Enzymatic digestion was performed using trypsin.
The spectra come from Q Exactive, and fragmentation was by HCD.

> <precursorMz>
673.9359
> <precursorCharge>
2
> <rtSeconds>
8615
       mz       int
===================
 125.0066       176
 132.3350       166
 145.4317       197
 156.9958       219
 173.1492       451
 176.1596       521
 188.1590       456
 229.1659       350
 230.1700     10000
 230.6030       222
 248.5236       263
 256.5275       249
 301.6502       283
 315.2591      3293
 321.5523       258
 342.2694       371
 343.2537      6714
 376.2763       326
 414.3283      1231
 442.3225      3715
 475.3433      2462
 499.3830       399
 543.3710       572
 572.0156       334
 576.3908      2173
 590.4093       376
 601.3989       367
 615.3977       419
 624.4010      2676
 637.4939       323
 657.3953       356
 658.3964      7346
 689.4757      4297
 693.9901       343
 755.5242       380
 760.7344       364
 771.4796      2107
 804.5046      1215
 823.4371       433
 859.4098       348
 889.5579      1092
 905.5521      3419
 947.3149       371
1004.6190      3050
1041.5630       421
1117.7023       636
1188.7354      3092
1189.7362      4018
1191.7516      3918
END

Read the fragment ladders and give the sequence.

Precursor neutral mass is 1345.857 Da (m/z 673.9359, charge state 2+).

y series, reading in from the C-terminus, initial value water plus a proton (19.018):
y2 475.3433: +456.3255 = a gap that could be K(+229.16) + V
y3 576.3908: +101.0475 = T
y4 689.4757: +113.0849 = L/I
y5 804.5046: +115.0289 = D
y6 905.5521: +101.0475 = T
y7 1004.6190: +99.0669 = V
Between the last y ion and the whole peptide (MH+): 342.25 = L/I with the terminal +229.16

For the b series, read from the N-terminus and start from a proton (1.007):
b1 343.2537: +342.2464 = L/I with the terminal +229.16
b2 442.3225: +99.0688 = V
b3 543.3710: +101.0485 = T
b4 658.3964: +115.0254 = D
b5 771.4796: +113.0832 = L/I
Remaining mass between the last b ion and MH+ - H2O: 557.37 = an unassigned stretch

From these steps alone: (+229.16)-LVTDLT[456.3255]. I and L are not distinguished.

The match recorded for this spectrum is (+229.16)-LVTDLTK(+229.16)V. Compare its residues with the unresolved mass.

The gap of 456.3255 is K(+229.16)V, calculated 456.326.
Whole peptide: calculated 1345.859 Da, measured 1345.857.

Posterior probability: 99%
Ion assignments:
ion	m/z
tag ion	230.1700
a1	315.2591
b1	343.2537
a2	414.3283
b2	442.3225
y2	475.3433
b3	543.3710
y3	576.3908
b7++	615.3977
b4	658.3964
y4	689.4757
b5	771.4796
y5	804.5046
y6	905.5521
y7	1004.6190